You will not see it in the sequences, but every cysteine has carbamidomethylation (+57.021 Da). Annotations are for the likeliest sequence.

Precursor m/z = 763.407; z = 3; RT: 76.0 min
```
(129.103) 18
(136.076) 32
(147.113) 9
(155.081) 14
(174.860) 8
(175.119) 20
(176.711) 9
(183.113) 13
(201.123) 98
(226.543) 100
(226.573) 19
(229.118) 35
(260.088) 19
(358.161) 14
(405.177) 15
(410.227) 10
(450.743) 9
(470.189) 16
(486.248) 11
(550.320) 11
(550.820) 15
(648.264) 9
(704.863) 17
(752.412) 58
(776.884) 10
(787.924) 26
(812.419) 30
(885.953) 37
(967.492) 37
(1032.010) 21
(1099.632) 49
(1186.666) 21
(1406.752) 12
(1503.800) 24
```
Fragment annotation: [(147.113, "y1"), (1099.632, "y10"), (550.320, "y10++"), (1186.666, "y11"), (1406.752, "y13"), (1503.800, "y14"), (752.412, "y14++"), (787.924, "y15++"), (229.118, "b2"), (129.103, "y1-H2O"), (470.189, "b5-H2O"), (201.123, "a2"), (155.081, "internal PG"), (260.088, "internal SDG"), (405.177, "internal PGYS"), (136.076, "Y immonium")]
Proposed peptides: {"EVSDGIIAPGYSPEALDVLSKK": "good"}
PTMs: none; Calculated mass: 2287.1947 Da; Intensity explained: 54%; Bond coverage: 7 of 21; Order not shown by the fragments: E1-V2, S3-I7, G10-Y11, P13-K21

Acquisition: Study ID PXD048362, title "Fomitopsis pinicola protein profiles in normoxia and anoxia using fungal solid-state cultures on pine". Sample origin: Fomitopsis pinicola. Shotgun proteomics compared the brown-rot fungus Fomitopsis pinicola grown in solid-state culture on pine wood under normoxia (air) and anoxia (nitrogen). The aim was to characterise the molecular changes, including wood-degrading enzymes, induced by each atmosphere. The digest was prepared with trypsin. MS/MS acquired on Orbitrap Exploris 480.